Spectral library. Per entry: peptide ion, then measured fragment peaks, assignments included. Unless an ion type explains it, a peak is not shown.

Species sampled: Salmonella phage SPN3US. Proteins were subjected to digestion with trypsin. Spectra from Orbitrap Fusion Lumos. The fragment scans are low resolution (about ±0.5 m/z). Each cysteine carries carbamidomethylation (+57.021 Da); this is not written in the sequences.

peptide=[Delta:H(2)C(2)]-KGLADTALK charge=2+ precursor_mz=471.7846
127.17 19 a1
129.16 70 y1-H2O
147.13 100 y1
155.13 42 b1
195.17 10 b2-NH3
242.20 9 y2-H2O
260.24 49 y2
325.19 18 b3
331.33 11 y3
379.24 5 b4-NH3
396.29 9 b4
432.34 47 y4
493.37 5 b5-H2O
494.32 28 b5-NH3
511.38 46 b5
547.30 7 y5
594.30 20 b6-H2O
595.37 27 b6-NH3
612.39 25 b6
618.50 20 y6
655.39 12 a7
665.40 20 b7-H2O
666.42 49 b7-NH3
683.36 72 b7
731.56 17 y7
778.44 5 b8-H2O
779.49 10 b8-NH3
788.48 51 y8
796.61 24 b8
Conf.: 0.90